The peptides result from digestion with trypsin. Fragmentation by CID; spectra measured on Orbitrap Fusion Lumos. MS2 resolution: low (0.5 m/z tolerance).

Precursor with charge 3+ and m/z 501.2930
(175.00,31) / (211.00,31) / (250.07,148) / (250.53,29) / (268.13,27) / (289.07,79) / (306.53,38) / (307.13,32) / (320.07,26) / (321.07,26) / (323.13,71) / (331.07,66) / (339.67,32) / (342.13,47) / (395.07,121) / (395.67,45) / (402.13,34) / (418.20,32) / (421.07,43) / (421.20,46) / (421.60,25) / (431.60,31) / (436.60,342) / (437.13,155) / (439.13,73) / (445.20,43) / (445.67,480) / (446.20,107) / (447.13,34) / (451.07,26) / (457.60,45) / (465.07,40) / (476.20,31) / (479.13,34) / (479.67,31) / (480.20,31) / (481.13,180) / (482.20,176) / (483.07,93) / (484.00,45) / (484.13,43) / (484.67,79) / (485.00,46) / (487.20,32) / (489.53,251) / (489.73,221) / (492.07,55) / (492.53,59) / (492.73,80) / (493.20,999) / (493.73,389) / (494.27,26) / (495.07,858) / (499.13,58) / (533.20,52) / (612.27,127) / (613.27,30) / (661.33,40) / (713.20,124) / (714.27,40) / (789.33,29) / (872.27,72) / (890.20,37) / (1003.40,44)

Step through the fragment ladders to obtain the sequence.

The precursor has m/z 501.2930 and charge 3+, which gives a neutral mass of 1500.857 Da.

y ions: C-terminus first, starting mass water plus a proton (19.018):
y1 175.00: +155.98 = R
y? 289.07: +114.07 = maybe N, or G + G
y? 402.13: +113.06 = L/I
y? 499.13: +97.00 = P
y? 612.27: +113.14 = L/I
y? 713.20: +100.93 = T
End of the y ladder to MH+: 788.66 = a stretch that the mass alone does not identify

Reading the b ions from the N-terminus, with a proton (1.007) as the start:
b1 418.20: +417.19 = L/I with the terminal +304.21
b2 533.20: +115.00 = D
b3 661.33: +128.13 = Q
b4 789.33: +128.00 = Q
b6 1003.40: +214.07 = tentatively D + V, or L/I + T, order unknown

Partial sequence: (tmtpro)-LDQQTLPL[gap 114.07]R. Read L as L or I.

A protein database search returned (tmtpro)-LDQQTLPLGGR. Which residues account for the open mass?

GG accounts for the 114.07 gap (calc. 114.043).
Peptide mass: 1500.858 Da (calculated).

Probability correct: 0.99
Annotation: y1 175.00, y5++ 250.07, y3 289.07, y6++ 306.53, b4++ 395.07, y4 402.13, b1 418.20, y8++ 421.20, b5-H2O++ 436.60, b5++ 445.67, b6-H2O++ 493.20, parent-H2O+++ 495.07, y5 499.13, b2 533.20, y6 612.27, y6 13C 613.27, b3 661.33, y7 713.20, y7 13C 714.27, b4 789.33, b6 1003.40